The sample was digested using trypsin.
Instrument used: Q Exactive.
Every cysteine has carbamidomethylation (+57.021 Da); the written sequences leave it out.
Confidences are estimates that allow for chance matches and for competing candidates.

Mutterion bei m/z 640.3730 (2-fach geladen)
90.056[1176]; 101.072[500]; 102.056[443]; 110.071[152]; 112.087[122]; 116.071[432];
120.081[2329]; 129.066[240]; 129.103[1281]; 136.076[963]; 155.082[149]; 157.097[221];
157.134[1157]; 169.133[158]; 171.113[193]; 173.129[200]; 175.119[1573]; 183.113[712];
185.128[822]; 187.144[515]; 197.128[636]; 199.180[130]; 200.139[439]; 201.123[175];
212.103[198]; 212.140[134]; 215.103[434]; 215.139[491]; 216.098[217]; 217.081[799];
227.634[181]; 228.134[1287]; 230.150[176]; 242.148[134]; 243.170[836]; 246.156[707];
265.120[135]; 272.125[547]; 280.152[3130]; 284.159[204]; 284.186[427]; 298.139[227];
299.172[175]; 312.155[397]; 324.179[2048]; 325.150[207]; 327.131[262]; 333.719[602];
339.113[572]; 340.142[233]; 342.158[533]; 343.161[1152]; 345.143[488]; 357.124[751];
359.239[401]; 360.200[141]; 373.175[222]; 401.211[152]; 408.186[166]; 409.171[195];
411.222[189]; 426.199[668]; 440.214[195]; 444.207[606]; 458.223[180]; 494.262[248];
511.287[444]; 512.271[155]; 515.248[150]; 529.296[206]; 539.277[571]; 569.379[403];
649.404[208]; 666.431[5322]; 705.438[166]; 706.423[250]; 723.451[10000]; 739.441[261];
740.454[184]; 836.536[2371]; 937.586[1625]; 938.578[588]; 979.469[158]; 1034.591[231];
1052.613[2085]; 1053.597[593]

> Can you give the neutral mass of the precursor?
With 1.00728 as the proton mass, (m/z − 1.00728) × 2 = 1278.731 Da.

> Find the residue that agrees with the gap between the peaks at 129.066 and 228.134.
The two peaks differ by 99.068; this matches valine (V), residue mass 99.068.

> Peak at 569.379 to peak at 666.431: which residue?
The gap amounts to 97.052; the matching residue is proline (P) at residue mass 97.053.

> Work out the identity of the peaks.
{"y1+": 175.119, "y2+": 246.156, "y3+": 359.239, "y5+": 569.379, "y6+": 666.431, "y6++": 333.719, "y7+": 723.451, "y8+": 836.536, "y9+": 937.586, "y10+": 1052.613, "b2+": 129.066, "b3+": 228.134, "b4+": 343.161, "b5+": 444.207, "b11+": 1034.591, "y6-NH3+": 649.404, "y7-NH3+": 706.423, "b4-H2O+": 325.150, "b5-H2O+": 426.199, "b6-H2O+": 539.277, "a2+": 101.072, "a3+": 200.139, "internal GV-CO": 129.103, "internal GP": 155.082, "internal GV": 157.097, "internal LA-CO": 157.134, "internal LG": 171.113, "internal LA": 185.128, "internal TL-CO": 187.144, "internal TL-H2O": 197.128, "internal VD": 215.103, "internal TL": 215.139, "internal DT": 217.081, "internal GVD": 272.125, "internal GVDT": 373.175, "Imm-R-NH3": 112.087}

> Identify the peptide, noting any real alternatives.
{"AGVDTLGPPLLAR": "99%"}

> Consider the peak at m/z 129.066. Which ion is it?
You are looking at b2+ at m/z 129.066, which corresponds to the first 2 residues (AG), charge 1+.

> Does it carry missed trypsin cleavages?
Count: 0.

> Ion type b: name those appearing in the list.
b2, b3, b4, b5 and b11.

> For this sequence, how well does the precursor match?
Calculated m/z: 640.3721; error: +1.5 ppm.